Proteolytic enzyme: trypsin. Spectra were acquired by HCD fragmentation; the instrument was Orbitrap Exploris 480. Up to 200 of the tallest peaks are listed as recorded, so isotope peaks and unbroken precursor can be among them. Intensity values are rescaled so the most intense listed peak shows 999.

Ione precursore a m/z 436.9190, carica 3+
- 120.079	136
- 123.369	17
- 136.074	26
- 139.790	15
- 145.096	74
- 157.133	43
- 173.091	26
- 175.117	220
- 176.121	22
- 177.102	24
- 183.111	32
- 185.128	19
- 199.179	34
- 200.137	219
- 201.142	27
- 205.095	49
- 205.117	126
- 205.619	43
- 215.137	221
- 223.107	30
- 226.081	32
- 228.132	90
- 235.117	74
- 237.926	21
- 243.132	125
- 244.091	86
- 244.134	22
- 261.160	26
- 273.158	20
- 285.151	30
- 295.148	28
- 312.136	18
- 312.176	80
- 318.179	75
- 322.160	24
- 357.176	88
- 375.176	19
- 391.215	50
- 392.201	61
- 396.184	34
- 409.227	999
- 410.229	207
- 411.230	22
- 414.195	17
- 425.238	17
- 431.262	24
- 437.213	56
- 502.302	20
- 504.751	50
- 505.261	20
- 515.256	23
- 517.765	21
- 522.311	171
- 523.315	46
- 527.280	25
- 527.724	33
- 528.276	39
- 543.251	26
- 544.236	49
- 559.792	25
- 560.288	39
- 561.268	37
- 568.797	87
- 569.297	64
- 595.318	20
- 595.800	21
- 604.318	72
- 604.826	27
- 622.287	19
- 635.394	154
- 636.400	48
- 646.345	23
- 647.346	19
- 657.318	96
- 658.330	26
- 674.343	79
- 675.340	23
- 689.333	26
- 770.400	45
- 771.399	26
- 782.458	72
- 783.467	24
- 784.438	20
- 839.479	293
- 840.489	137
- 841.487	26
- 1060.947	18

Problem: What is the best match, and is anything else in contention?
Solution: LENIGFLIPHR (99%)

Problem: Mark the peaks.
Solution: 120.079 immonium F | 175.117 y1 | 176.121 y1 M+1 | 177.102 GF-CO internal | 200.137 NI-CO internal | 201.142 NI-CO internal M+1 | 205.095 GF internal | 205.117 y3++ | 205.619 y3++ M+1 | 215.137 a2 | 226.081 EN-H2O internal | 228.132 NI internal | 235.117 PH internal | 243.132 b2 | 244.091 EN internal | 244.134 b2 M+1 | 261.160 FL internal | 285.151 NIG internal | 295.148 y2-NH3 | 312.176 y2 | 318.179 IGF internal | 357.176 b3 | 391.215 y3-H2O | 392.201 y3-NH3 | 409.227 y3 | 410.229 y3 M+1 | 411.230 y3 M+2 | 414.195 ENIG internal | 431.262 IGFL internal | 522.311 y4 | 523.315 y4 M+1 | 527.280 b5 | 635.394 y5 | 636.400 y5 M+1 | 657.318 b6-NH3 | 674.343 b6 | 770.400 b7-NH3 | 771.399 b7-NH3 M+1 | 782.458 y6 | 783.467 y6 M+1 | 839.479 y7 | 840.489 y7 M+1 | 841.487 y7 M+2